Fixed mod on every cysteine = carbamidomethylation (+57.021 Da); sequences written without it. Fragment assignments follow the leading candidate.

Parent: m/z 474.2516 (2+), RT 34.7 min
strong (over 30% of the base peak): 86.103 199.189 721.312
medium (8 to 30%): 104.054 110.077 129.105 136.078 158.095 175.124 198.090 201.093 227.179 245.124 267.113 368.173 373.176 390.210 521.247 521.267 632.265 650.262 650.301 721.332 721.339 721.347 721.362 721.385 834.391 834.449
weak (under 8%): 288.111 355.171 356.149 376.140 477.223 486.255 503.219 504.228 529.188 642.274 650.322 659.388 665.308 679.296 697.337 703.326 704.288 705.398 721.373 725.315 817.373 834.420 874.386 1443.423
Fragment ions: 104.05: immonium M; 158.10: y1-17; 175.12: y1; 199.19: a2; 227.18: b2; 245.12: y2-17; 373.18: y3-17; 390.21: y3; 504.23: y4-17; 521.25: y4; 632.27: y5-18; 650.30: y5; 703.33: y6-18; 704.29: y6-17; 721.33: y6; 817.37: y7-17; 834.42: y7
Best match: ILAEMQSR
Confidence: almost certain
PTMs: none
Molecular formula: C39H70N12O13S
Calculated monoisotopic mass: 946.4906 Da
Explained intensity: 33%

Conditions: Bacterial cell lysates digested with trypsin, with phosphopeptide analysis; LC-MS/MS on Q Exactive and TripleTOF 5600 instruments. Digestion protease: trypsin.